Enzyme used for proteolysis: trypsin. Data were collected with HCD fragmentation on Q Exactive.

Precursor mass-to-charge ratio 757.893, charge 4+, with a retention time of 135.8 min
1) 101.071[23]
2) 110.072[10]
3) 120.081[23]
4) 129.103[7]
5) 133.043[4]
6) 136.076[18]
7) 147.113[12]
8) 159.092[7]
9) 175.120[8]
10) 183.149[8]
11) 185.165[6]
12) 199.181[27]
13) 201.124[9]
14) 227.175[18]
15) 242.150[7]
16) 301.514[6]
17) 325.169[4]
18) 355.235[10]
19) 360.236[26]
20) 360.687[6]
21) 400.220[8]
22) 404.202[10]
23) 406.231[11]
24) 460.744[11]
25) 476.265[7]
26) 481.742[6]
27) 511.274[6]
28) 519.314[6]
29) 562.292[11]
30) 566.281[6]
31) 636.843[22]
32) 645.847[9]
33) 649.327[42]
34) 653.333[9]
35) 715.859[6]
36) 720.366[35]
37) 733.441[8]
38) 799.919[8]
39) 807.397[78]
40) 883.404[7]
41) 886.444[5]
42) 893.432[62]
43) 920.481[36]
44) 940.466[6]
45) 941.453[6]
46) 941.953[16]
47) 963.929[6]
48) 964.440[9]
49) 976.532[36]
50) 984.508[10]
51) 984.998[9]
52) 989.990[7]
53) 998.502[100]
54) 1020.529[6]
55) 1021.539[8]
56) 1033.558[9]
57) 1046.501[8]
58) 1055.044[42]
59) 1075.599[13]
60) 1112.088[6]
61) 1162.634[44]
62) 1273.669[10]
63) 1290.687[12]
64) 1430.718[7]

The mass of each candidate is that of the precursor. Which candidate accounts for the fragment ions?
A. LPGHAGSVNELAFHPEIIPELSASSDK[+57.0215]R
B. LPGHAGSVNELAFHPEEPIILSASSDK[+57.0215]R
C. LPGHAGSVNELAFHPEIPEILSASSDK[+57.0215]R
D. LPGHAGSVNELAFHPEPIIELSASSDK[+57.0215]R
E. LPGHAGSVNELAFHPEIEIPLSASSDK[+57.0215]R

Select B (LPGHAGSVNELAFHPEEPIILSASSDK[+57.0215]R). Matching the b and y ions to the spectrum gives 18 for A, 22 for B, 20 for C, 18 for D and 18 for E.

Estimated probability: 90%
Fragment matches: 175.120 is y1, 360.236 is y2, 159.092 is y3^3+, 562.292 is y4, 649.327 is y5, 325.169 is y5^2+, 720.366 is y6, 360.687 is y6^2+, 807.397 is y7, 404.202 is y7^2+, 920.481 is y8, 460.744 is y8^2+, 1033.558 is y9, 799.919 is y14^2+, 476.265 is b5, 481.742 is b10^2+, 1430.718 is b14, 715.859 is b14^2+, 893.432 is b17^2+, 941.953 is b18^2+, 998.502 is b19^2+, 1055.044 is b20^2+, 989.990 is b19-17^2+, 183.149 is a2, 199.181 is int. II-28, 201.124 is int. LS, 227.175 is int. II, 566.281 is int. PEEPI, 110.072 is immonium H, 120.081 is immonium F